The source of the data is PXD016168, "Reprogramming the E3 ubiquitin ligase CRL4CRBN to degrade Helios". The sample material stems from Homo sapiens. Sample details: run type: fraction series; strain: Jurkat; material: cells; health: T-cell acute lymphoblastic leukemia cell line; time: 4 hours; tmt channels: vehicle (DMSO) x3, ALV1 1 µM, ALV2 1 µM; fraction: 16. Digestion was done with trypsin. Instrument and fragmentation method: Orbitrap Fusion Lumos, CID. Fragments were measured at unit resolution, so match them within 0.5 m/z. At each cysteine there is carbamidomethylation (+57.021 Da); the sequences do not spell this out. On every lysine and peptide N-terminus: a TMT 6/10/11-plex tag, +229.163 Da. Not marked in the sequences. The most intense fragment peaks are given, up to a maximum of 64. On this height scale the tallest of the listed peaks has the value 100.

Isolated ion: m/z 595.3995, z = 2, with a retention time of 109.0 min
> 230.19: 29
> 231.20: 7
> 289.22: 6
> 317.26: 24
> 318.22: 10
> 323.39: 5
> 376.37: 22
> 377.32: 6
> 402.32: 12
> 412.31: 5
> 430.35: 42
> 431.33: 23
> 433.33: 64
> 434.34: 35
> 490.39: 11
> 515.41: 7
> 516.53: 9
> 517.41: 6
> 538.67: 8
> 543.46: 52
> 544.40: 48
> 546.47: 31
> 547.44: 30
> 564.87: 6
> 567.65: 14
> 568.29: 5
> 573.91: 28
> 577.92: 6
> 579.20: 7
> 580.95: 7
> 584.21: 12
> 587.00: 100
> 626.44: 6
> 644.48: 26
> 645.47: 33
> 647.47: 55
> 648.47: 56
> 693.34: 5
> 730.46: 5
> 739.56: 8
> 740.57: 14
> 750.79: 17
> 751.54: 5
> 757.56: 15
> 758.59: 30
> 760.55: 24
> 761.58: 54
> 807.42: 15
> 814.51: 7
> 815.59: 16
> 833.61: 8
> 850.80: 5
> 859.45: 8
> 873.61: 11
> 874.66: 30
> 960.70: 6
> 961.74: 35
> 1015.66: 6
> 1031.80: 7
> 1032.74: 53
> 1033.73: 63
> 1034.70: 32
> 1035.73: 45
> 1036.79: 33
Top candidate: SLLTLGK (0.99)
Modifications: only the fixed ones | Molecular formula: C49[13C]8H102N10[15N]2O14 | Mass error: -0.3 ppm | Intensity explained: 30% | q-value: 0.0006 | Precursor neutral mass: 1188.784 Da
Annotation:
> 230.19: 29 [?]
> 231.20: 7 [?]
> 289.22: 6 [a1]
> 317.26: 24 [b1]
> 318.22: 10 [?]
> 323.39: 5 [?]
> 376.37: 22 [y1]
> 377.32: 6 [y1 isotope]
> 402.32: 12 [a2]
> 412.31: 5 [b2-H2O]
> 430.35: 42 [b2]
> 431.33: 23 [?]
> 433.33: 64 [y2]
> 434.34: 35 [?]
> 490.39: 11 [?]
> 515.41: 7 [a3]
> 516.53: 9 [?]
> 517.41: 6 [?]
> 538.67: 8 [?]
> 543.46: 52 [b3]
> 544.40: 48 [?]
> 546.47: 31 [y3]
> 547.44: 30 [?]
> 564.87: 6 [?]
> 567.65: 14 [?]
> 568.29: 5 [?]
> 573.91: 28 [?]
> 577.92: 6 [?]
> 579.20: 7 [?]
> 580.95: 7 [?]
> 584.21: 12 [?]
> 587.00: 100 [?]
> 626.44: 6 [b4-H2O]
> 644.48: 26 [b4]
> 645.47: 33 [?]
> 647.47: 55 [y4]
> 648.47: 56 [?]
> 693.34: 5 [?]
> 730.46: 5 [?]
> 739.56: 8 [b5-H2O]
> 740.57: 14 [?]
> 750.79: 17 [?]
> 751.54: 5 [?]
> 757.56: 15 [b5]
> 758.59: 30 [?]
> 760.55: 24 [y5]
> 761.58: 54 [?]
> 807.42: 15 [?]
> 814.51: 7 [b6]
> 815.59: 16 [?]
> 833.61: 8 [?]
> 850.80: 5 [?]
> 859.45: 8 [?]
> 873.61: 11 [y6]
> 874.66: 30 [?]
> 960.70: 6 [?]
> 961.74: 35 [?]
> 1015.66: 6 [?]
> 1031.80: 7 [?]
> 1032.74: 53 [?]
> 1033.73: 63 [?]
> 1034.70: 32 [?]
> 1035.73: 45 [?]
> 1036.79: 33 [?]